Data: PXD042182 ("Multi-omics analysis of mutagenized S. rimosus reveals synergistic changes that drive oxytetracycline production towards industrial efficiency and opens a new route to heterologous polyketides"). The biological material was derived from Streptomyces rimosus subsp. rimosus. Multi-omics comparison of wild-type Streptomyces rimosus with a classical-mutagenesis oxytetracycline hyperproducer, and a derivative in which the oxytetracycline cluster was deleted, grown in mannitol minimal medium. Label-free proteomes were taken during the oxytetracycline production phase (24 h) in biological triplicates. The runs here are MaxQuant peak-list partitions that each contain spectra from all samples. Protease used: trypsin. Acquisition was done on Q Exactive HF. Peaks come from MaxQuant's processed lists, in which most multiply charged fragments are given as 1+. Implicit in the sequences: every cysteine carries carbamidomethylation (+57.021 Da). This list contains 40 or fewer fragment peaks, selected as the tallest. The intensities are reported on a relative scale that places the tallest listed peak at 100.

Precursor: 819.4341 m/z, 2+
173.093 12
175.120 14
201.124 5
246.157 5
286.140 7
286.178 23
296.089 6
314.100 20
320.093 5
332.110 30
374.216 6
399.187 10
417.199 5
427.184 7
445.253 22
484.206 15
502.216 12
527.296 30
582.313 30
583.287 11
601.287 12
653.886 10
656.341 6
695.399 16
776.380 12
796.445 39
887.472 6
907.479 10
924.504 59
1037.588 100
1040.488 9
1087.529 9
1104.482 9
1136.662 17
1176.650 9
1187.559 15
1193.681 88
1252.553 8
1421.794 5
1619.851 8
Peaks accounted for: 175.120 y1; 246.157 y2; 286.140 int DIG; 314.100 b3-H2O; 332.110 b3; 374.216 y3; 427.184 b4-H2O; 445.253 y4; 484.206 b5-H2O; 502.216 b5; 582.313 y5; 601.287 b6; 653.886 y12++; 695.399 y6; 796.445 y7; 907.479 y8-NH3; 924.504 y8; 1037.588 y9; 1136.662 y10; 1176.650 y11-NH3; 1193.681 y11; 1421.794 y13
Peptide call: ESDIGVLQTLHAQAR, 0.99
Modified residues: none
Calculated mass: 1636.8533 Da
Backbone bonds with an ion: 13 of 14
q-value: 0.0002
Protein: Aminopeptidase N (pepN6, A0ABY3Z650)
Location: 604-618
Organism: Streptomyces rimosus
Measured neutral mass: 1636.854 Da
Order taken from the database: E1-S2